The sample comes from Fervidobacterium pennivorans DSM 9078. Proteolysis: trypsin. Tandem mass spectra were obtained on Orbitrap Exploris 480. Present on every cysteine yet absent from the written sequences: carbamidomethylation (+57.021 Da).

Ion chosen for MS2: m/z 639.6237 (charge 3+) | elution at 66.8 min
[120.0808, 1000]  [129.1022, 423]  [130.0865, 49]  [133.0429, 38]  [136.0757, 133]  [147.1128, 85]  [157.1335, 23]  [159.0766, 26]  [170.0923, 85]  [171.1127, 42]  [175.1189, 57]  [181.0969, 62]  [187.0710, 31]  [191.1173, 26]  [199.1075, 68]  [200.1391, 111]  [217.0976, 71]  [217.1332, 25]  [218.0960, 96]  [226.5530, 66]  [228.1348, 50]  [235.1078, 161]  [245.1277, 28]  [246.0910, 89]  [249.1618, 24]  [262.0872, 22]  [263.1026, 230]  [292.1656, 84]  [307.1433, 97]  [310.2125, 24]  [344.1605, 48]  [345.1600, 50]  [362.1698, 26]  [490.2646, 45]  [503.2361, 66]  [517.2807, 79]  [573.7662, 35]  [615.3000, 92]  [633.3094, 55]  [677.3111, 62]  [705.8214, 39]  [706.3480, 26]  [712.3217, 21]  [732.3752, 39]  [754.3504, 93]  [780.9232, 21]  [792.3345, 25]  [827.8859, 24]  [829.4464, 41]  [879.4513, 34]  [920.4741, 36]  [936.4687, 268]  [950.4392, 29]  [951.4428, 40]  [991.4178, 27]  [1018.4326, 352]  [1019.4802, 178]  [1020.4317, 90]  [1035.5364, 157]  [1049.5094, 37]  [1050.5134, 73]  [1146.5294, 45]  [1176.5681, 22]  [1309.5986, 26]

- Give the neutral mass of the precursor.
  That works out to 1915.849 Da: (m/z − 1.00728) × 3.

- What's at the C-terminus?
  Residue: lysine (K).

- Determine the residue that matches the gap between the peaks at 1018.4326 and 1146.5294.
  Measured gap 128.0968 versus residue mass 128.0950: a match to lysine (K).

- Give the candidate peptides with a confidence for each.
  * FDFPTYKPEDCPLCK [almost certain]

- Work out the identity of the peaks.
  120.0808 -> F immonium, 129.1022 -> y1-H2O, 1018.4326 -> y8, 263.1026 -> b2, 235.1078 -> a2, 136.0757 -> Y immonium, 307.1433 -> y2, 754.3504 -> y12²⁺, 147.1128 -> y1, 292.1656 -> int YK, 517.2807 -> y4, 199.1075 -> int PT, 503.2361 -> y12³⁺, 677.3111 -> y5, 181.0969 -> int PT-H2O, 130.0865 -> y1-NH3, 344.1605 -> int PTY-H2O, 490.2646 -> int PTYK, 1146.5294 -> y9, 171.1127 -> int PT-CO, 705.8214 -> y11²⁺, 133.0429 -> C(cam) immonium, 573.7662 -> y9²⁺, 245.1277 -> int FP, 1309.5986 -> y10, 362.1698 -> int PTY, 792.3345 -> y6, 217.1332 -> int FP-CO, 827.8859 -> y13²⁺